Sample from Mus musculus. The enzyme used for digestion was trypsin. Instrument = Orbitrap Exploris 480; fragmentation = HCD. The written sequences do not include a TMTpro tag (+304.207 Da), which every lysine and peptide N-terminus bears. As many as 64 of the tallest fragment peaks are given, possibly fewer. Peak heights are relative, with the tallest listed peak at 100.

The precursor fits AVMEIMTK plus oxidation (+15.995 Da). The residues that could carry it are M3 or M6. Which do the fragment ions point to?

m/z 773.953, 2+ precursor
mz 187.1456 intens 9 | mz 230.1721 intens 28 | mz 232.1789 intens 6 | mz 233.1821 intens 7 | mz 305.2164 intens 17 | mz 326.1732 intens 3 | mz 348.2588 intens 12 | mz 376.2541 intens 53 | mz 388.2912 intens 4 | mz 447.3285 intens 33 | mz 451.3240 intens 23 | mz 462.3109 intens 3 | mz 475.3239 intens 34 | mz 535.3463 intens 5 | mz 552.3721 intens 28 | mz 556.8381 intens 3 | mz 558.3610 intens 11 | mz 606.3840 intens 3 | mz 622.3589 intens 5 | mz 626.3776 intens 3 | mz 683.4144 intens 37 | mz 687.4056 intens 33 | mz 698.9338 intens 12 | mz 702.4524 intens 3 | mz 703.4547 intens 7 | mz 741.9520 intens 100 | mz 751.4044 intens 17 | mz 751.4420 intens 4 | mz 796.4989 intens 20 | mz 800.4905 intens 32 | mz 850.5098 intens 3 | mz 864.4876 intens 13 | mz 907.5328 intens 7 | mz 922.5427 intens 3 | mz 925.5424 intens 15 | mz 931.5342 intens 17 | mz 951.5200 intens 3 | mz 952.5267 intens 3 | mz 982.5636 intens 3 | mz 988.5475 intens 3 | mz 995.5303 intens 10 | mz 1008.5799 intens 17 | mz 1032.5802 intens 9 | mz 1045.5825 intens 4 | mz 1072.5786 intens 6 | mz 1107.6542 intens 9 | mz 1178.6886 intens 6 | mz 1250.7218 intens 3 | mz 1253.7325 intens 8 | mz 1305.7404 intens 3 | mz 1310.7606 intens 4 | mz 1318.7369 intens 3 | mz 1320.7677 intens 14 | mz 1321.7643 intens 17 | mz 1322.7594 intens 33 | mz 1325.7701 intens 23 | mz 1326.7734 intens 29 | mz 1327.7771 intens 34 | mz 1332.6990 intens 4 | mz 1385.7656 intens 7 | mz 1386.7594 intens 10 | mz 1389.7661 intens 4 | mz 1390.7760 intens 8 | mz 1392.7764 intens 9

So it is M3: AVM[+15.9949]EIMTK. The observation of y3 at 683.4144, b4 at 751.4044 and y4 at 796.4989 is consistent with M3 and inconsistent with M6.

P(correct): 99%
What each peak is: 305.2164 intact tag | 348.2588 a1 | 376.2541 b1 | 447.3285 a2 | 451.3240 y1 | 475.3239 b2 | 535.3463 y2-NH3 | 552.3721 y2 | 558.3610 b3-CH4SO | 622.3589 b3 | 683.4144 y3 | 687.4056 b4-CH4SO | 741.9520 p-CH4SO++ | 751.4044 b4 | 796.4989 y4 | 800.4905 b5-CH4SO | 864.4876 b5 | 907.5328 y5-H2O | 925.5424 y5 | 931.5342 b6-CH4SO | 995.5303 b6 | 1008.5799 y6-CH4SO | 1032.5802 b7-CH4SO | 1072.5786 y6 | 1107.6542 y7-CH4SO